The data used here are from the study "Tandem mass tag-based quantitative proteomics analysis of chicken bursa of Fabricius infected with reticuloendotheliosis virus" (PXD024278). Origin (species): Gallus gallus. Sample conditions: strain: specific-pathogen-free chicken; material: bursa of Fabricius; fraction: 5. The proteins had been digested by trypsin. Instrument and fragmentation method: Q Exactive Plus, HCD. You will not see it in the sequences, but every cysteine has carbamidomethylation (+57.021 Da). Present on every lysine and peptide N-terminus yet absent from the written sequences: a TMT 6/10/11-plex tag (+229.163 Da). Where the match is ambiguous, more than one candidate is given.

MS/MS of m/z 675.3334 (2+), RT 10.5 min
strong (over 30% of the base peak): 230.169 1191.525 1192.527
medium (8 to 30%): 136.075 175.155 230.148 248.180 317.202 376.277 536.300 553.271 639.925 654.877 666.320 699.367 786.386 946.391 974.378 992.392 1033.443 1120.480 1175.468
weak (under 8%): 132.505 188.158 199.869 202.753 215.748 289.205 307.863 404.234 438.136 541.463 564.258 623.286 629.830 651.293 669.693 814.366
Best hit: SSCSYCK - confident, 99%
Molecular formula: C50[13C]8H94N12[15N]2O18S2
Calculated mass: 1348.6521 Da
Explained intensity: 43%
Cleavages seen: 6 of 6
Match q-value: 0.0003
Precursor neutral mass: 1348.652 Da
Order not shown by the fragments: none
Fragment ions: [(230.169, "tag ion"), (376.277, "y1"), (136.075, "Y immonium"), (666.320, "p-H2O++"), (536.300, "y2"), (317.202, "b1"), (699.367, "y3"), (974.378, "b6"), (946.391, "a6"), (564.258, "b3"), (404.234, "b2"), (289.205, "a1"), (814.366, "b5"), (651.293, "b4")]